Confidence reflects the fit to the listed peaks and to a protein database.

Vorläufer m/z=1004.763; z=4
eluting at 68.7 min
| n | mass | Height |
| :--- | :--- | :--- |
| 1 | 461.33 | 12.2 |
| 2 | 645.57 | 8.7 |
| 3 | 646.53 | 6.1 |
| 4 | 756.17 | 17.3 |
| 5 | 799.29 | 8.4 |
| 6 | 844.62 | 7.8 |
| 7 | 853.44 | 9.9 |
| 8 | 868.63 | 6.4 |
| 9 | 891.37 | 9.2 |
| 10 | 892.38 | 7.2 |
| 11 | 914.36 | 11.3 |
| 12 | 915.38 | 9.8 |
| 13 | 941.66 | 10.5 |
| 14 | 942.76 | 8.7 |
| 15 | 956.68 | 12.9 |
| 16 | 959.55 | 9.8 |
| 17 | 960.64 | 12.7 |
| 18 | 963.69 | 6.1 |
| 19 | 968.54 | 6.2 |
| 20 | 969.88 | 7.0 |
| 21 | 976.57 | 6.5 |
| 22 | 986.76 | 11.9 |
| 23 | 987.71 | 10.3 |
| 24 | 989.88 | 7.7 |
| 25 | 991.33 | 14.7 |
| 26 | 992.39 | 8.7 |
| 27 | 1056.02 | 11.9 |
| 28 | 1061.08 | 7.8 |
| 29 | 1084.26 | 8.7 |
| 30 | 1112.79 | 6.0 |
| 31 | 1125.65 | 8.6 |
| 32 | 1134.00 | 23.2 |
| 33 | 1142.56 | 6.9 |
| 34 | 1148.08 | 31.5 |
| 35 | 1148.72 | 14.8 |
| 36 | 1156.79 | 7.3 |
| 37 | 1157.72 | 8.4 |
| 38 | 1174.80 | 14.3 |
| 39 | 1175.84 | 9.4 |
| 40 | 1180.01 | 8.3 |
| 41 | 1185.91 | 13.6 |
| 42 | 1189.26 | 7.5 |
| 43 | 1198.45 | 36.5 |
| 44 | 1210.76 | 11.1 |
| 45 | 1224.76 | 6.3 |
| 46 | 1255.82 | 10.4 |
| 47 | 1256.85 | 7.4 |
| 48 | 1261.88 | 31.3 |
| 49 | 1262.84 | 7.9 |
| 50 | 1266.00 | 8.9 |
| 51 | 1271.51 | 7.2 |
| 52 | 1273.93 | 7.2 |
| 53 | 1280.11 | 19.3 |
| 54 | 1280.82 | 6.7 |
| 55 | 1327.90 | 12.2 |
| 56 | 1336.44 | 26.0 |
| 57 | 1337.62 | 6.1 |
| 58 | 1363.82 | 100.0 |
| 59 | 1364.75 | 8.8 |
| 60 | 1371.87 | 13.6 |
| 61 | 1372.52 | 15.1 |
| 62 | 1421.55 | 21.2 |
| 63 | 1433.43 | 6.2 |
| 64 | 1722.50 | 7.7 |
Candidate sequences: {"VIGVGGGGN[Deamidated]NAVNRMIENEVQGVEYIAVNTDAQALNLSK via the M+1 peak": 0.20, "VIGVGGGGNNAVN[Deamidated]RMIENEVQ[Deamidated]GVEYIAVNTDAQALNLSK": 0.05, "VIGVGGGGN[Deamidated]NAVNRMIENEVQ[Deamidated]GVEYIAVNTDAQALNLSK": 0.05, "VIGVGGGGNN[Deamidated]AVNRMIENEVQ[Deamidated]GVEYIAVNTDAQALNLSK": 0.05, "anything else": 0.65}
Assignments, assuming the first: y4 (461.33), y6 (645.57), b16++ (756.17), y8 (844.62), y9 (959.55), a12 (968.54), b20++ (991.33), b21++ (1056.02), b22++ (1084.26), b23++ (1134.00), y11 (1174.80), y11 isotope (1175.84), b24++ (1198.45), b25++ (1280.11), b26++ (1336.44), b27++ (1371.87), b28++ (1421.55)

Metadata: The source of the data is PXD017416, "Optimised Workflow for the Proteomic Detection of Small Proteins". Sample organism: Bacillus subtilis subsp. subtilis str. 168. Cleaved with trypsin. Fragmentation method: CID. Fragment m/z values are accurate only to about 0.5.